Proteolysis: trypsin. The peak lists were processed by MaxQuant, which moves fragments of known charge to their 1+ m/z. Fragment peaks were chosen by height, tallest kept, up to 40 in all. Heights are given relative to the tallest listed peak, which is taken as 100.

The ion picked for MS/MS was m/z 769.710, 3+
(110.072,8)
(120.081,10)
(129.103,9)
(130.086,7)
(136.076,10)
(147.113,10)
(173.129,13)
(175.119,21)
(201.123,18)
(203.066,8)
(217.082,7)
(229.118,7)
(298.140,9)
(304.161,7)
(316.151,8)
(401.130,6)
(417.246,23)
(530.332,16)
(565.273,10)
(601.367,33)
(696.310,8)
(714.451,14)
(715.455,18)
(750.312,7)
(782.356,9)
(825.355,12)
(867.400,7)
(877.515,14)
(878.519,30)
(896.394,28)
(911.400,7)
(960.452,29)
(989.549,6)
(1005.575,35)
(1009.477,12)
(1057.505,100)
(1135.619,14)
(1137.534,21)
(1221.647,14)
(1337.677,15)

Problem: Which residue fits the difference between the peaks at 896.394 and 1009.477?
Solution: Subtraction gives 113.083, which matches the residue mass of leucine or isoleucine (L/I) (113.084).

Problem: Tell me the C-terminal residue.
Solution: Lysine (K)

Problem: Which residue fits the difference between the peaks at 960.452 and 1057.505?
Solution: Gap: 97.053 | Match: proline (P) | Residue mass: 97.053

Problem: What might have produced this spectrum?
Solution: AENHLMEALAGIPPIESEEEK (99%)

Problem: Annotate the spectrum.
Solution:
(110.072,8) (immonium H)
(120.081,10) (n/a)
(129.103,9) (y1-H2O)
(130.086,7) (y1-NH3)
(136.076,10) (n/a)
(147.113,10) (y1)
(173.129,13) (n/a)
(175.119,21) (n/a)
(201.123,18) (n/a)
(203.066,8) (n/a)
(217.082,7) (n/a)
(229.118,7) (n/a)
(298.140,9) (n/a)
(304.161,7) (n/a)
(316.151,8) (n/a)
(401.130,6) (n/a)
(417.246,23) (n/a)
(530.332,16) (n/a)
(565.273,10) (b5)
(601.367,33) (n/a)
(696.310,8) (b6)
(714.451,14) (n/a)
(715.455,18) (n/a)
(750.312,7) (y6)
(782.356,9) (n/a)
(825.355,12) (b7)
(867.400,7) (n/a)
(877.515,14) (n/a)
(878.519,30) (n/a)
(896.394,28) (b8)
(911.400,7) (n/a)
(960.452,29) (y8)
(989.549,6) (n/a)
(1005.575,35) (n/a)
(1009.477,12) (b9)
(1057.505,100) (y9)
(1135.619,14) (n/a)
(1137.534,21) (b11)
(1221.647,14) (n/a)
(1337.677,15) (n/a)

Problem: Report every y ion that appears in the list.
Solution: y1, y6, y8 and y9.

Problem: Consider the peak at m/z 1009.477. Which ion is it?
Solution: Peak m/z 1009.477 -> b9: the first 9 residues (AENHLMEAL), charge 1+.